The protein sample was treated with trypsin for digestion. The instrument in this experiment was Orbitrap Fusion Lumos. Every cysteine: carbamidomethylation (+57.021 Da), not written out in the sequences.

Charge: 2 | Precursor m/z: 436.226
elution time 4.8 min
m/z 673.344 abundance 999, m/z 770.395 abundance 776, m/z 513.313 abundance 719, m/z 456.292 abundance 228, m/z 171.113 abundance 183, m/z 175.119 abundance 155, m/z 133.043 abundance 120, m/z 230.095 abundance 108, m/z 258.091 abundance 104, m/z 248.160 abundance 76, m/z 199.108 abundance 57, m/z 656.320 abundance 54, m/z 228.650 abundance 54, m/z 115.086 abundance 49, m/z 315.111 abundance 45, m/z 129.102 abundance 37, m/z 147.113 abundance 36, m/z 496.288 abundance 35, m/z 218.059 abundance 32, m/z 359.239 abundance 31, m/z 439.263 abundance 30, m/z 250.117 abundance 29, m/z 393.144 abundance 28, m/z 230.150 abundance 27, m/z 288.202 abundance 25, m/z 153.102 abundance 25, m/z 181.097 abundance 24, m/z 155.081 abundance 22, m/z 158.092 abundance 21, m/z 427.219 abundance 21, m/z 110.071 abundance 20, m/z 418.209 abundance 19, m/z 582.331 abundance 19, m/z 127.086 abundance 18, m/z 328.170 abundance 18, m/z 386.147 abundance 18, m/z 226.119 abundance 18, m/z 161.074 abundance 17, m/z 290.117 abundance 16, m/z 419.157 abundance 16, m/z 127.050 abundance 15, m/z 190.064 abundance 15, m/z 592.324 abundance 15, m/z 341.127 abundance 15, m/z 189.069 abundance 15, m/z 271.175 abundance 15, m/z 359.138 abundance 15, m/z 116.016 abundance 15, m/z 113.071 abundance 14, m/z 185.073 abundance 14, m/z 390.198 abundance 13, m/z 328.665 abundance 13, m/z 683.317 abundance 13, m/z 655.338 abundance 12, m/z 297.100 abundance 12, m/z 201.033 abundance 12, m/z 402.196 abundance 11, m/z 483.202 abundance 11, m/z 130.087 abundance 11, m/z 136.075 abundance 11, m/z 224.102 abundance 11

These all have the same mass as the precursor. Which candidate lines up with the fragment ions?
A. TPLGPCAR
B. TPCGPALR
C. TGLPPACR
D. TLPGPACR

B, peptide TPCGPALR.

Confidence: confident
Peaks accounted for: GP-CO internal = 127.086, Imm-C(cam) = 133.043, GP internal = 155.081, y1-NH3 = 158.092, a2 = 171.113, y1 = 175.119, b2-H2O = 181.097, CG-CO internal = 190.064, b2 = 199.108, CG internal = 218.059, GPA internal = 226.119, y4 2+ = 228.650, PC-CO internal = 230.095, PC internal = 258.091, y2-NH3 = 271.175, y2 = 288.202, PCG internal = 315.111, y6-NH3 2+ = 328.665, b3-H2O = 341.127, b3 = 359.138, y3 = 359.239, CGPA internal = 386.147, precursor-H2O 2+ = 427.219, y4-NH3 = 439.263, y4 = 456.292, PCGPA internal = 483.202, y5-NH3 = 496.288, y5 = 513.313, y6-NH3 = 656.320, y6 = 673.344, y7 = 770.395